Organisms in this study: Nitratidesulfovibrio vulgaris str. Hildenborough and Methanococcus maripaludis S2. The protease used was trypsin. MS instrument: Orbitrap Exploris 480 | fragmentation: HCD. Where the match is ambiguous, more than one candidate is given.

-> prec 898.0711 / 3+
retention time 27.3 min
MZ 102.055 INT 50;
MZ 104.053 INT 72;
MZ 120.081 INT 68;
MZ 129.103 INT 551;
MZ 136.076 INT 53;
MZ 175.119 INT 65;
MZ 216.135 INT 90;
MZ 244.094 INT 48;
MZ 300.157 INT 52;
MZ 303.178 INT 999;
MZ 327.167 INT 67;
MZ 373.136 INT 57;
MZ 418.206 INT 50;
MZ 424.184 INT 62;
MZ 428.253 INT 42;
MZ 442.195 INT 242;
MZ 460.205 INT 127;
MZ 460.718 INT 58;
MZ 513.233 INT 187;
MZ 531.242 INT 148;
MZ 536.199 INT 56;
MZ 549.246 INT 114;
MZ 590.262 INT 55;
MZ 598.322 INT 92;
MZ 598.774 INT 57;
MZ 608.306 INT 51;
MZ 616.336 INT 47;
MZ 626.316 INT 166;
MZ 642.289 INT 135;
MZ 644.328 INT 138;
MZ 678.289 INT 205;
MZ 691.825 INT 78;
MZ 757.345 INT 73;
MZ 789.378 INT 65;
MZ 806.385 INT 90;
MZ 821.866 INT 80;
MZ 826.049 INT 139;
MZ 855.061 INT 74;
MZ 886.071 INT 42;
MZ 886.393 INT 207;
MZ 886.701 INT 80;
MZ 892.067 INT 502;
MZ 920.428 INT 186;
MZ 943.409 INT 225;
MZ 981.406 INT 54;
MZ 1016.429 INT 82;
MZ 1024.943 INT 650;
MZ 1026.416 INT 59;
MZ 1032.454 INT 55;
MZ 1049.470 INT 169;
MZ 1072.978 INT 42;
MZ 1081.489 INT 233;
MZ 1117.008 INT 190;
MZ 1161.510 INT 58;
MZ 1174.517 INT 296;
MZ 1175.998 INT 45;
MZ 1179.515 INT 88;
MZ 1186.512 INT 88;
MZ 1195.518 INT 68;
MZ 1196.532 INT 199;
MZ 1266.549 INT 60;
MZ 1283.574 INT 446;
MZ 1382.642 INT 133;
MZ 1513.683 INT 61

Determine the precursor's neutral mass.
The neutral mass is 2691.191 Da, from (m/z − 1.00728) × 3.

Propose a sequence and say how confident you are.
* ESKDAIYNEEMVSFENKEMDQR, probability 0.99

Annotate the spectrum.
m/z 102.06: a1
m/z 104.05: immonium M
m/z 120.08: immonium F
m/z 136.08: immonium Y
m/z 175.12: y1
m/z 216.14: int. SK
m/z 244.09: int. NE
m/z 300.16: int. DAI
m/z 303.18: y2
m/z 327.17: b3-H2O
m/z 373.14: int. NEE
m/z 418.21: y3
m/z 428.25: int. KDAI
m/z 442.20: b4-H2O
m/z 460.21: b4
m/z 460.72: y7++
m/z 513.23: b5-H2O
m/z 531.24: b5
m/z 536.20: int. YNEE
m/z 549.25: y4
m/z 590.26: b10++
m/z 598.77: y9++
m/z 616.34: a6
m/z 626.32: b6-H2O
m/z 642.29: y10++
m/z 644.33: b6
m/z 678.29: y5
m/z 691.83: y11++
m/z 757.35: y12++
m/z 789.38: b7-H2O
m/z 806.39: y6
m/z 821.87: y13++
m/z 826.05: y20+++
m/z 855.06: y21+++
m/z 886.39: y14++
m/z 892.07: precursor-H2O+++
m/z 920.43: y7
m/z 943.41: y15++
m/z 1016.43: y16-NH3++
m/z 1024.94: y16++
m/z 1049.47: y8
m/z 1072.98: y17-NH3++
m/z 1081.49: y17++
m/z 1117.01: y18++
m/z 1161.51: b10-H2O
m/z 1174.52: y19++
m/z 1179.52: b10
m/z 1186.51: b20-H2O++
m/z 1195.52: b20++
m/z 1196.53: y9
m/z 1266.55: y10-NH3
m/z 1283.57: y10
m/z 1382.64: y11
m/z 1513.68: y12